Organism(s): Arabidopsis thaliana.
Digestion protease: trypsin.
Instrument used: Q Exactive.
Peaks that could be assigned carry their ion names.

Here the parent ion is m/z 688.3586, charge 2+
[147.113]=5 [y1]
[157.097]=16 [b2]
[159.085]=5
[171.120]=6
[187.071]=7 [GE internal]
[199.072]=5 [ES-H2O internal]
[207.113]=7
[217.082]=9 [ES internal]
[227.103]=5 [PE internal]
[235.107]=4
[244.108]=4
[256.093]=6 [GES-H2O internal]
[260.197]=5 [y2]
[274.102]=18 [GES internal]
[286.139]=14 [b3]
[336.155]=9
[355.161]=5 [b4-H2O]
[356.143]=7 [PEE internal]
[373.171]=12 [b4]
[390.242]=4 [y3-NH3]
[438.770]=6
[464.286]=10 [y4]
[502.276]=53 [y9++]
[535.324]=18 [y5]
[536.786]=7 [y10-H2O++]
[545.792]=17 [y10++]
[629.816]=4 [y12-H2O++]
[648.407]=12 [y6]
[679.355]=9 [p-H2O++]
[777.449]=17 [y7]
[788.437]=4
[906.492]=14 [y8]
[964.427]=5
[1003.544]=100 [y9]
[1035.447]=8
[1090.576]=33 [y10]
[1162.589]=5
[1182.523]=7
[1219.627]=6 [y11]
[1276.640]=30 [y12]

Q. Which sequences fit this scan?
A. VGESPEEIAGFLK
Assignment confidence: high

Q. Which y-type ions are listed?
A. y1, y2, y4, y5, y6, y7, y8, y9, y10, y11 and y12.

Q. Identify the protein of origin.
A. Brefeldin A-inhibited guanine nucleotide-exchange protein 2 (BIG2, Q9LZX8), residues 645 to 657 (not unique: other genes encoding it, 5).

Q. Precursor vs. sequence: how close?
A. theoretical_mz=688.3588; error=-0.3 ppm.